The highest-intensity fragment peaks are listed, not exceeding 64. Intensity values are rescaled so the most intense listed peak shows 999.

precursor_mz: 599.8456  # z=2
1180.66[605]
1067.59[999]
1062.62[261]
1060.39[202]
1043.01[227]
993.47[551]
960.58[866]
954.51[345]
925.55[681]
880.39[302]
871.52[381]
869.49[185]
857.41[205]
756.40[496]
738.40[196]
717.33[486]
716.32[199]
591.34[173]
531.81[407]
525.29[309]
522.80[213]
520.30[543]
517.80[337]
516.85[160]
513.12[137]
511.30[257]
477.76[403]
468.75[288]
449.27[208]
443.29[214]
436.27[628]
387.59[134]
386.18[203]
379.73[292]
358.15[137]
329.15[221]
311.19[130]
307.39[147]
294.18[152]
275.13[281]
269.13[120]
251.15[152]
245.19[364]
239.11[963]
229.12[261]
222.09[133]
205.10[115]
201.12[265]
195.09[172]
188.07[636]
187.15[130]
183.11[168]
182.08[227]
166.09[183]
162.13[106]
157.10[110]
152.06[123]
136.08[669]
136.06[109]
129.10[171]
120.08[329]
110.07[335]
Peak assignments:
y2 +LL	245.19
y4 +PT	443.29
y8	960.58
b2 +TH	239.11
b3 +F	386.18
b6 +KEL	756.40
b8 +PT	954.51
b8^2+	477.76
b9 +L	1067.59
b6-H2O	738.40
b8-H2O^2+	468.75
b9-H2O^2+	525.29
prec-NH3^2+	591.34
immonium H	110.07
immonium F	120.08
Candidate: THFKELPTLL [0.99]
Precursor mass error: +0.7 ppm
Cleavages seen: 5 of 9
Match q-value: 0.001
Species: Homo sapiens
Precursor neutral mass: 1197.677 Da

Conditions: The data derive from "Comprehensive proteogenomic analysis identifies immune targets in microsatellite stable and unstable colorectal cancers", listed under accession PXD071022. The specimen is from Homo sapiens. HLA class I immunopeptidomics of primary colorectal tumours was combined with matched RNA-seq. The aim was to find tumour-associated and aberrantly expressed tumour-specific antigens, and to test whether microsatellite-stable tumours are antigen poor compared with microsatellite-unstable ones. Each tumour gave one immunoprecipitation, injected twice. Conditions of this sample: material: primary tumor tissue (colon); clinical group: colorectal adenocarcinoma; extract: HLA class I peptides (W6/32 immunoprecipitation). The workflow contained no protease digestion step. Acquired on Orbitrap Ascend.